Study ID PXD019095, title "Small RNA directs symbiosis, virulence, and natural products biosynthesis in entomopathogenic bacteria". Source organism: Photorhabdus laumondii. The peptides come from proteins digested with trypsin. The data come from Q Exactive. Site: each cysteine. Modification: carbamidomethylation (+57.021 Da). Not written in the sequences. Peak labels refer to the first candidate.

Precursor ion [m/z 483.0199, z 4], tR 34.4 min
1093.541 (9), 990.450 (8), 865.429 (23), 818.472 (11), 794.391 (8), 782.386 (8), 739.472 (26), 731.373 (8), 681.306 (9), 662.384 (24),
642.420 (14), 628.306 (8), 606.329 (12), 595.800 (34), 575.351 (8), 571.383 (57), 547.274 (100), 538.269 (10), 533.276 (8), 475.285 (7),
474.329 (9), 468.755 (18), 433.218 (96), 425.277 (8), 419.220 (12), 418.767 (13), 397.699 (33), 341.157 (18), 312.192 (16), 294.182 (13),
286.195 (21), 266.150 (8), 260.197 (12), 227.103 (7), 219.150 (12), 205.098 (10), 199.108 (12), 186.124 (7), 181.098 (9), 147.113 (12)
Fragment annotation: 147.11 is y(1) +K, 260.20 is y(2) +L, 474.33 is y(4) +TI, 571.38 is y(5) +P, 286.20 is y(5)^2+, 642.42 is y(6) +A, 739.47 is y(7) +P, 418.77 is y(8)^2+ +P, 681.31 is b(6), 341.16 is b(6)^2+, 794.39 is b(7) +L, 397.70 is b(7)^2+, 865.43 is b(8) +A, 433.22 is b(8)^2+, 1093.54 is b(10) +VE, 547.27 is b(10)^2+, 595.80 is b(11)^2+ +P, 538.27 is b(10)-H2O^2+, 181.10 is internal-PT-H2O, 199.11 is internal-PT, 227.10 is internal-EP, 266.15 is internal-PPA, 294.18 is internal-PTI-H2O, 312.19 is internal-PTI, 425.28 is internal-PTIL
Top hit: TGNRHDLAVEPPAPTILK, 0.99
Formula: C85H141N25O26; Theoretical neutral mass: 1928.0480 Da; Intensity explained: 78%; Protein: Phosphopentomutase (deoB, Q7N931); Residues: 227-244; Observed mass: 1928.050 Da